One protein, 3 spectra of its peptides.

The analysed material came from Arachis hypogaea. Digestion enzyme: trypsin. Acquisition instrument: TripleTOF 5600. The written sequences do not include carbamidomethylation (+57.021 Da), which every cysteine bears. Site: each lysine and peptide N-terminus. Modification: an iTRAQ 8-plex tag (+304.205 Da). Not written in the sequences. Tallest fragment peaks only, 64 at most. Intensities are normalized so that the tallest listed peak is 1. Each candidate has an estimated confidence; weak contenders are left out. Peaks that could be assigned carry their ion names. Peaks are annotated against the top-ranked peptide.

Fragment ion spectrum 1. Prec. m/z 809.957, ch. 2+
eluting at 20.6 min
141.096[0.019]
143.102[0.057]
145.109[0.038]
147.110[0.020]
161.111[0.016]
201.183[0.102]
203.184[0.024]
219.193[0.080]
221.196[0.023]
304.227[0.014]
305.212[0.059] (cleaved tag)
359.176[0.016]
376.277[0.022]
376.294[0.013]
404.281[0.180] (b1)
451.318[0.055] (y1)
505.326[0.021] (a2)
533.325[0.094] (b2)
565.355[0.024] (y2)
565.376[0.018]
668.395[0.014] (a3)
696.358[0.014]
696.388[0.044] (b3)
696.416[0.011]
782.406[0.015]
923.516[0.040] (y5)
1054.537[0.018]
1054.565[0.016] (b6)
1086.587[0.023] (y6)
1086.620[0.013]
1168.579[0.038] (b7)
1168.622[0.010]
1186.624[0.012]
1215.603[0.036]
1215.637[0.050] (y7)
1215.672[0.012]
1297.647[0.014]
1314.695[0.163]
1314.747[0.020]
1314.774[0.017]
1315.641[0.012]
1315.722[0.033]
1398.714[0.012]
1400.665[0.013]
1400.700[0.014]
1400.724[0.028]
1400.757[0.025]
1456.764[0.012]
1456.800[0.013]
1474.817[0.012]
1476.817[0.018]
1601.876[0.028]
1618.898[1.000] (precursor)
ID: VEYNPFNK
Chance of being right: 0.95
Next best: -

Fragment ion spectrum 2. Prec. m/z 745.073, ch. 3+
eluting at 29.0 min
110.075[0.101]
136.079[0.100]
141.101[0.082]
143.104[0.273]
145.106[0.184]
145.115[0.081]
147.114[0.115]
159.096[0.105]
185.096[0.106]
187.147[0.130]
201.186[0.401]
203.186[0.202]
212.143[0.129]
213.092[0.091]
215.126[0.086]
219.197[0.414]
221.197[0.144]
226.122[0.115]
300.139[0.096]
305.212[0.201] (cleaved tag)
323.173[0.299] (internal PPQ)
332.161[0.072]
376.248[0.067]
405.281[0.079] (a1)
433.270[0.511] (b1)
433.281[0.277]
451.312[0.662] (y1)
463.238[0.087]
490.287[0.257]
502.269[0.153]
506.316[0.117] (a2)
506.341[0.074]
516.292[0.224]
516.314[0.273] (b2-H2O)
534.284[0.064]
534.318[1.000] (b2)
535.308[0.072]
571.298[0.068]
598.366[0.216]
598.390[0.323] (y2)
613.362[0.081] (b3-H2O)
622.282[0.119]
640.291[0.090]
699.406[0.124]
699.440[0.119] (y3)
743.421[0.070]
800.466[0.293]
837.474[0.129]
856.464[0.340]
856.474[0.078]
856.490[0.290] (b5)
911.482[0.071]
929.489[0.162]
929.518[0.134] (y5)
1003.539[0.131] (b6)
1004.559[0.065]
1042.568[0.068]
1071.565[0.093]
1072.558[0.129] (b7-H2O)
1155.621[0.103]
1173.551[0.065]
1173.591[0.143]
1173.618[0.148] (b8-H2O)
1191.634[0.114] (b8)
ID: QTPPQFSTIETTFK
Chance of being right: 0.99
Next best: -

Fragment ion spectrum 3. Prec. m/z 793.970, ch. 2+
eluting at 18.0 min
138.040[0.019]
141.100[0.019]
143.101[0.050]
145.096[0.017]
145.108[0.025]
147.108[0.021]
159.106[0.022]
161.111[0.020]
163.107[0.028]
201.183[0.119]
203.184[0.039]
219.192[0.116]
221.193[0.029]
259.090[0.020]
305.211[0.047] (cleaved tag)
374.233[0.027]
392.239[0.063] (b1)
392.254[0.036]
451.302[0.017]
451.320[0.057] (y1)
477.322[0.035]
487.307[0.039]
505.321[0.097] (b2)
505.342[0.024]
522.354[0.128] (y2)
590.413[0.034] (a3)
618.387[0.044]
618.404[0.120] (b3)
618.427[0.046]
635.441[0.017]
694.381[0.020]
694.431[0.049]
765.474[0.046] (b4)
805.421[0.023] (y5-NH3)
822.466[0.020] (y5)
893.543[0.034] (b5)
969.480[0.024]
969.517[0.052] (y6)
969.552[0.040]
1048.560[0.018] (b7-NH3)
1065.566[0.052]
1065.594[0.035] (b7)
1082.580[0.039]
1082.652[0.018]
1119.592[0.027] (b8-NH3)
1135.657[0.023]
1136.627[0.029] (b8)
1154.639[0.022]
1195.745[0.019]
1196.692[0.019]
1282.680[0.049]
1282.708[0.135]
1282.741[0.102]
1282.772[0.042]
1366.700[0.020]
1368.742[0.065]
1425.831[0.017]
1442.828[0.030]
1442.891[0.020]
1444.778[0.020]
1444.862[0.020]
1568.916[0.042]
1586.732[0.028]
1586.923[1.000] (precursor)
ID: SLIFQGDAK
Chance of being right: 0.99
Next best: -

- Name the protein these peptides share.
  Agglutinin (Ahy_B09g099017, A0A444XSM6).

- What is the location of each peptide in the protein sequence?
  SLIFQGDAK (44-52), QTPPQFSTIETTFK (91-104), VEYNPFNK (210-217).

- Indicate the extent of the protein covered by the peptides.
  They cover 10% of the protein, 31 of its 302 residues.